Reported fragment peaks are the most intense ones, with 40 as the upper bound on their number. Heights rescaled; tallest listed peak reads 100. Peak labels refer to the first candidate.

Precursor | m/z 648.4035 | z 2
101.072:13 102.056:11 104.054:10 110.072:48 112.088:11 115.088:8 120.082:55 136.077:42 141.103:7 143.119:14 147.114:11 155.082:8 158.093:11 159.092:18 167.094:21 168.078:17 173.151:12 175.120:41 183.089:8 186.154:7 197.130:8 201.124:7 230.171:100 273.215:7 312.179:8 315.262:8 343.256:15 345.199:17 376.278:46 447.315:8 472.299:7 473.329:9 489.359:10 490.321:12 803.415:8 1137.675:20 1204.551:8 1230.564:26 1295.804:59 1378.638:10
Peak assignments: imm. F = 120.082, tag ion = 230.171, b(1) = 345.199, y(1) = 376.278, y(2) = 489.359, p = 1295.804
Top candidate: (tmt)-DLTTFLK(tmt)
Probability: 95%
Modified residues: a TMT 6/10/11-plex tag on the N-terminus and a TMT 6/10/11-plex tag on K7
Chemical formula: C55[13C]8H104N10[15N]2O16
Calculated monoisotopic mass: 1294.7902 Da
Error: +1.7 ppm
Share of listed intensity explained: 37%
Bond coverage: 3 of 6
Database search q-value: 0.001
From protein: DUF2059 domain-containing protein (H16_A0790, Q0KDI4)
Residues: 134-140
Precursor neutral mass: 1294.792 Da
Order not fixed by the main ion series: L2-F5

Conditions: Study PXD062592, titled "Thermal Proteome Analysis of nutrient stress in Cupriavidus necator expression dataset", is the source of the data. The sample derives from Cupriavidus necator H16. Sample conditions: strain: H16; material: cells. Digestion was done with trypsin. MS instrument: Q Exactive. These are deconvoluted peaks, so an ion of higher charge, the precursor included, can appear at its 1+ m/z.